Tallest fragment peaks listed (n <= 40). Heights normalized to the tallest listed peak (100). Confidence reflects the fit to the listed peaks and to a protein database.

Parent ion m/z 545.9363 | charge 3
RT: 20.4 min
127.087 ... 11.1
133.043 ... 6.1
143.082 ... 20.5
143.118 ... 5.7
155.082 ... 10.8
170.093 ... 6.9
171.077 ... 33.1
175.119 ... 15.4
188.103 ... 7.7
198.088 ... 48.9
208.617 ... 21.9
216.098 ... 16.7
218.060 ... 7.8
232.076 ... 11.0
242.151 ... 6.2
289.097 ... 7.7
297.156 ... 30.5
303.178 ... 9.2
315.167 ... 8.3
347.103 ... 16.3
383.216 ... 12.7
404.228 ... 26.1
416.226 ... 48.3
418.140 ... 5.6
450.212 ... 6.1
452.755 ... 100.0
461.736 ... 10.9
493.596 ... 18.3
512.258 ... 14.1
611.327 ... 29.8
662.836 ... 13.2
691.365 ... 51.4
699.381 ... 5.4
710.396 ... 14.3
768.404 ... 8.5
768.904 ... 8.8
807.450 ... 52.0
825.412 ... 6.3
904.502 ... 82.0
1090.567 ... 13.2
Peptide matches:
#1 (cam)-GTVAC(cam)GEPPVVEHAR (75%)
Observed mass: 1634.787 Da
Assignments:
133.043 immonium C(cam)
175.119 y1
188.103 a2
198.088 b2-H2O
216.098 b2
218.060 internal C(cam)G
232.076 internal AC(cam)
289.097 internal AC(cam)G
297.156 b3-H2O
315.167 b3
347.103 internal C(cam)GE
383.216 y3
404.228 y7++
418.140 internal AC(cam)GE
452.755 y8++
512.258 y4
611.327 y5
710.396 y6
807.450 y7
904.502 y8
1090.567 y10

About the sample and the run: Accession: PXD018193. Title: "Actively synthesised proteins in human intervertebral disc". The sample under study is from Homo sapiens. Digestion: trypsin. The spectra come from Orbitrap Fusion Lumos, and fragmentation was by HCD.